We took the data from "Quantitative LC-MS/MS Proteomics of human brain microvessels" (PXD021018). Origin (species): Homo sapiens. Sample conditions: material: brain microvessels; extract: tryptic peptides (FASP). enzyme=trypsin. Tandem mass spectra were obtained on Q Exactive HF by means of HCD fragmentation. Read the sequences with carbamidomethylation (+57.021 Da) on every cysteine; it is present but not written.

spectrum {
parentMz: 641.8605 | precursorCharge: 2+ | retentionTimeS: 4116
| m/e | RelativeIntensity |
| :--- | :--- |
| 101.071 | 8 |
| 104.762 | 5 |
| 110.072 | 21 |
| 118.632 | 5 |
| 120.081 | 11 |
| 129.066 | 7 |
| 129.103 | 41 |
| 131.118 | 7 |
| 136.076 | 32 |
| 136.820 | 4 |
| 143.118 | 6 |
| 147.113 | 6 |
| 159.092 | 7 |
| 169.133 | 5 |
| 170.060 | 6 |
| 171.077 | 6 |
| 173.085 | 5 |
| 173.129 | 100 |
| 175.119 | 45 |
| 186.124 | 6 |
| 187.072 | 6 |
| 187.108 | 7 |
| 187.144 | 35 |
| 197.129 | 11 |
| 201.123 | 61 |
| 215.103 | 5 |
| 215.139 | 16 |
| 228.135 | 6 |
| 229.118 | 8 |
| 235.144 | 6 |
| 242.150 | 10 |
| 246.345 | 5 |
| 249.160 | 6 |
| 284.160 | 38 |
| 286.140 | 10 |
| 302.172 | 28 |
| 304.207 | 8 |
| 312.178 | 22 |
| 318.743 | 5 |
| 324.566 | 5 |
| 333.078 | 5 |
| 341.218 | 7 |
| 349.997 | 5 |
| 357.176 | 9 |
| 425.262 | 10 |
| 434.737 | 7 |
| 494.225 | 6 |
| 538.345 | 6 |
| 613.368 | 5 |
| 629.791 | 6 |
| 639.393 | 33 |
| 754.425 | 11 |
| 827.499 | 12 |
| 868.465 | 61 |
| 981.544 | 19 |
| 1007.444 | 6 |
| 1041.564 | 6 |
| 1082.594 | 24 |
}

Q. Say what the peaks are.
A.
- 175.119: y1 +R
- 312.178: y2 +H
- 425.262: y3 +L
- 538.345: y4 +L
- 639.393: y5 +T
- 754.425: y6 +D
- 868.465: y7 +N
- 434.737: y7++
- 981.544: y8 +L
- 1082.594: y9 +T
- 201.123: b2 +SL
- 302.172: b3 +T
- 284.160: b3-H2O
- 173.129: a2
- 187.144: internal-LT-CO
- 197.129: internal-LT-H2O
- 215.139: internal-LT
- 228.135: internal-LN
- 110.072: Imm-H

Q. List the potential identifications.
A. SLTLNDTLLHR (confident, 99%)